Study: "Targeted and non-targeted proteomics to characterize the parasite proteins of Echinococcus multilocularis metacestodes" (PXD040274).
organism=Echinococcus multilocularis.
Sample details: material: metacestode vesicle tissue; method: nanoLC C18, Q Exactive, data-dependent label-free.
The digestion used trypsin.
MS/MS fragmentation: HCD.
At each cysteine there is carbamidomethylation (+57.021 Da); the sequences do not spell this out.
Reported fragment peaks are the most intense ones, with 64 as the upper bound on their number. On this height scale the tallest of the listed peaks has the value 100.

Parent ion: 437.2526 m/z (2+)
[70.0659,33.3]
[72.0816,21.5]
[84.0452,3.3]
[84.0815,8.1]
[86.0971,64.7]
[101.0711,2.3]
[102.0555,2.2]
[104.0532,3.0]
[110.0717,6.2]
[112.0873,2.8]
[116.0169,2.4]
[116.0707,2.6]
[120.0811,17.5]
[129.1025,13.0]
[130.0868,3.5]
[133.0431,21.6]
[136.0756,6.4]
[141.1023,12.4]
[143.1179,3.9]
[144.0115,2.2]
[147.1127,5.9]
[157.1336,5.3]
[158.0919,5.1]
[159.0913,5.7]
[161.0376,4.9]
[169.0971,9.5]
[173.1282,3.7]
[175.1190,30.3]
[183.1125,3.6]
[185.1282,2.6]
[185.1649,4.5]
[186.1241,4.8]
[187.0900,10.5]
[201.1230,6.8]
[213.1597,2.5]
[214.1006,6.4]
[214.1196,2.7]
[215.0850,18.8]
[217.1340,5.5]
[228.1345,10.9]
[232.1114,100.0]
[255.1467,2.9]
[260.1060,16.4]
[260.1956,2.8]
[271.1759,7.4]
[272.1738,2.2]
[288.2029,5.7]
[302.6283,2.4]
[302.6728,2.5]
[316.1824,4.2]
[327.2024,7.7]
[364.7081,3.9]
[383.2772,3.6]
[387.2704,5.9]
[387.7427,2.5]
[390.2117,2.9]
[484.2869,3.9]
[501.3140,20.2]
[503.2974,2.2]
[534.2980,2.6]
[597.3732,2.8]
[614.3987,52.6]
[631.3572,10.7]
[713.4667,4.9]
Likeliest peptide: CVLNVLR (99%)
Mods: only the fixed ones
Chemical formula: C37H68N12O10S
Monoisotopic mass: 872.4902 Da
Intensity explained: 61%
Bond coverage: 6 of 6
Species: Echinococcus multilocularis
Neutral mass: 872.491 Da
Residues the ladder does not order: none
Ions assigned:
[70.0659,33.3] unassigned
[72.0816,21.5] immonium V
[84.0452,3.3] unassigned
[84.0815,8.1] unassigned
[86.0971,64.7] immonium L/I
[101.0711,2.3] unassigned
[102.0555,2.2] unassigned
[104.0532,3.0] unassigned
[110.0717,6.2] unassigned
[112.0873,2.8] immonium R-NH3
[116.0169,2.4] unassigned
[116.0707,2.6] unassigned
[120.0811,17.5] unassigned
[129.1025,13.0] unassigned
[130.0868,3.5] unassigned
[133.0431,21.6] a1
[136.0756,6.4] unassigned
[141.1023,12.4] unassigned
[143.1179,3.9] unassigned
[144.0115,2.2] unassigned
[147.1127,5.9] unassigned
[157.1336,5.3] unassigned
[158.0919,5.1] y1-NH3
[159.0913,5.7] unassigned
[161.0376,4.9] unassigned
[169.0971,9.5] unassigned
[173.1282,3.7] unassigned
[175.1190,30.3] y1
[183.1125,3.6] unassigned
[185.1282,2.6] unassigned
[185.1649,4.5] int(VL-CO)
[186.1241,4.8] int(NV-CO)
[187.0900,10.5] unassigned
[201.1230,6.8] unassigned
[213.1597,2.5] int(VL)
[214.1006,6.4] unassigned
[214.1196,2.7] int(NV)
[215.0850,18.8] unassigned
[217.1340,5.5] unassigned
[228.1345,10.9] int(LN)
[232.1114,100.0] a2
[255.1467,2.9] unassigned
[260.1060,16.4] b2
[260.1956,2.8] unassigned
[271.1759,7.4] y2-NH3
[272.1738,2.2] unassigned
[288.2029,5.7] y2
[302.6283,2.4] unassigned
[302.6728,2.5] unassigned
[316.1824,4.2] unassigned
[327.2024,7.7] int(VLN)
[364.7081,3.9] unassigned
[383.2772,3.6] unassigned
[387.2704,5.9] y3
[387.7427,2.5] unassigned
[390.2117,2.9] unassigned
[484.2869,3.9] y4-NH3
[501.3140,20.2] y4
[503.2974,2.2] unassigned
[534.2980,2.6] unassigned
[597.3732,2.8] y5-NH3
[614.3987,52.6] y5
[631.3572,10.7] unassigned
[713.4667,4.9] y6